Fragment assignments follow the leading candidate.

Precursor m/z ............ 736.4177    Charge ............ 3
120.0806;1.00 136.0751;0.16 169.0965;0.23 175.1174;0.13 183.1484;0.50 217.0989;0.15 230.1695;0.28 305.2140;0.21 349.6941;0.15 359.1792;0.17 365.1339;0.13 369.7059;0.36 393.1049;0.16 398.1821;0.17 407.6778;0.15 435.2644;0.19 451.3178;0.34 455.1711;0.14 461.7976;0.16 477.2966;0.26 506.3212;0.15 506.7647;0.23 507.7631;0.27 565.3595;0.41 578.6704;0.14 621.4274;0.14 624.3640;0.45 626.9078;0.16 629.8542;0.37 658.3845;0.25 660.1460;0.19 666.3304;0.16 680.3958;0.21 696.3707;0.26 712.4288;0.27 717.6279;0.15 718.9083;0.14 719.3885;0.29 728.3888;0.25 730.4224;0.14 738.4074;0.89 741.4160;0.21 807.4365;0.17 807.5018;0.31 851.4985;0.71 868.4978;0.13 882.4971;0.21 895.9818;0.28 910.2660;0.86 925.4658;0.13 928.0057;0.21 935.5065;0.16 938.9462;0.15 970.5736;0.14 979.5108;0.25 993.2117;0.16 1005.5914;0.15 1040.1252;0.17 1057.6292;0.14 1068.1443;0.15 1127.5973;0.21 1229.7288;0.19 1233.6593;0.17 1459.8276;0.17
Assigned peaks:
y1 +K[+304.2071]: 451.3178
y2 +N: 565.3595
y3 +F: 712.4288
b2 +[+304.2071]-TA: 477.2966
b3 +F: 624.3640
b4 +N: 738.4074
b5 +L: 851.4985
imm F: 120.0806
whole tag: 305.2140
ID: [+304.2071]-TAFNLFVGNLNFNK[+304.2071]
P(correct): 99%
Mods: a TMTpro tag on the N-terminus and a TMTpro tag on K14; Calculated monoisotopic mass: 2206.2396 Da; Mass error: -3.8 ppm; Intensity explained: 28%; Bonds covered: 7 of 13; Protein match: Nucleolin (NCL, P19338); Precursor neutral mass: 2206.231 Da; Termini: one end was not made by the enzyme; Residues the ladder does not order: T1-A2, F6-N11

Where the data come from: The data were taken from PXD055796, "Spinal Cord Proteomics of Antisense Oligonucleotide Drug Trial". The biological source of the sample is Homo sapiens. Experimental condition: run type: fraction series; material: spinal cord tissue; extract: high-pH reversed-phase peptide fraction; fraction: 55. The proteins had been digested by trypsin. Spectra were recorded on Orbitrap Astral using HCD fragmentation.